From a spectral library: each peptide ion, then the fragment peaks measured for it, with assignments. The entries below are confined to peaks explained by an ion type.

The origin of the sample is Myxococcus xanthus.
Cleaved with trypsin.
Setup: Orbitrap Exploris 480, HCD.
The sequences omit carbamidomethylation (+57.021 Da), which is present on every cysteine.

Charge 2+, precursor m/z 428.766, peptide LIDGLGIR
328.200 3 y(3)-NH3
342.203 2 b(3)
343.161 3 internal DGLG
345.225 5 y(3)
458.305 5 y(4)
515.331 33 y(5)
612.346 2 y(6)-H2O
613.333 2 y(6)-NH3
630.357 100 y(6)
743.445 16 y(7)
Confidence: 99%